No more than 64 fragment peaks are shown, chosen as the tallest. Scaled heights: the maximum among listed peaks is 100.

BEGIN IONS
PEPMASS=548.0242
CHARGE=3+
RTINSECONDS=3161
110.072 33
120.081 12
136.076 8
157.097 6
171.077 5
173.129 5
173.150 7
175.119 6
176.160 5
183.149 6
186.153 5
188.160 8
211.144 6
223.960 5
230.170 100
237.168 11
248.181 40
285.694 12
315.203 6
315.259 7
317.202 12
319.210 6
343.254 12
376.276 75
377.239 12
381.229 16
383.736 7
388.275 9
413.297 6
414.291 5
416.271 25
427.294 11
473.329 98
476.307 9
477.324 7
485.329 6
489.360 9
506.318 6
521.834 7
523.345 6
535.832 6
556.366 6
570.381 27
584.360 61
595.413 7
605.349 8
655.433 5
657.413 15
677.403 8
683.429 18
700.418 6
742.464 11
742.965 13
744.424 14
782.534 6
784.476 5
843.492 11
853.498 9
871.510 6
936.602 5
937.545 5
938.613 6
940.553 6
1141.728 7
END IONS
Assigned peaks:
376.276 → y1
473.329 → y2
237.168 → y2^2+
782.534 → y5
377.239 → b1
476.307 → b2
605.349 → b3
381.229 → b4^2+
535.832 → b7^2+
744.424 → b4-17
843.492 → b5-17
940.553 → b6-17
120.081 → immonium F
230.170 → tag ion
Possible sequences:
1. (+229.16)-FVERVPLVPK(+229.16) | fairly high, 90%
PTMs: a TMT 6/10/11-plex tag on the N-terminus and a TMT 6/10/11-plex tag on K10; Molecular formula: C73[13C]8H134N16[15N]2O17; Calculated monoisotopic mass: 1641.0383 Da; Error: +7.6 ppm; Backbone bonds with an ion: 8 of 9; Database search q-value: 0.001; Protein: Large ribosomal subunit protein uL16m (Mrpl16, Q99N93); Position in protein: 52-61; Measured neutral mass: 1641.051 Da; Order taken from the database: P6-L7

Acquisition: Derived from Mus musculus. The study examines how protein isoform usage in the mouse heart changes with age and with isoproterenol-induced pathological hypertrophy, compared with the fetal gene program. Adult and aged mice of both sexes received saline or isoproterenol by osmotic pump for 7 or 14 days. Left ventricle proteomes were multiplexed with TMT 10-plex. Sample conditions: strain: C57BL/6J; material: heart left ventricle. The digesting enzyme was trypsin. Instrument: Q Exactive, HCD.